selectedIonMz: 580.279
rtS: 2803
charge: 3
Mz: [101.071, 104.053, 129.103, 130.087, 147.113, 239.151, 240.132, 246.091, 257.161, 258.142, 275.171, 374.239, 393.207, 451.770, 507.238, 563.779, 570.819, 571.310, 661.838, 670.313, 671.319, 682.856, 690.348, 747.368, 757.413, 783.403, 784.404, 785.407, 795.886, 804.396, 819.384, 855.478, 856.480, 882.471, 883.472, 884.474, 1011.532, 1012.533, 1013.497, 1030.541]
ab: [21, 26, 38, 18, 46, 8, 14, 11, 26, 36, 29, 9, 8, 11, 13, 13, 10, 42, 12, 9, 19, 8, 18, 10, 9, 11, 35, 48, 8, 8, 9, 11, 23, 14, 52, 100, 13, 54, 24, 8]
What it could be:
  MNNGPVLGHEEEVGTR	90%
Modified residues: none | Chemical formula: C71H115N23O26S | Theoretical neutral mass: 1737.8104 Da | Share of listed intensity explained: 15% | Bond coverage: 7 of 15 | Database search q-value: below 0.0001 | Precursor neutral mass: 1737.815 Da | Order not shown by the fragments: N3-G4, P5-V6, G8-H9, E11-R16
Interpreted peaks: 104.05 is Imm-M, 246.09 is b2, 507.24 is y9²⁺, 563.78 is y10²⁺, 661.84 is y12²⁺, 690.35 is y6, 747.37 is y14²⁺, 795.89 is y15-NH3²⁺, 804.40 is y15²⁺, 819.38 is y7

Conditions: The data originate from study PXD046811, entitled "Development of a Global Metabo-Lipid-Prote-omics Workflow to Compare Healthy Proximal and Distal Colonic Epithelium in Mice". Source species: Mus musculus. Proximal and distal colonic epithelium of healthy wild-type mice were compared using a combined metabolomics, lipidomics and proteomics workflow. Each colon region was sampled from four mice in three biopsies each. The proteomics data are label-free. The sample: genotype: wild type; health: healthy. Enzymatic digestion was performed using trypsin. MS/MS on Q Exactive HF-X, fragmentation by HCD.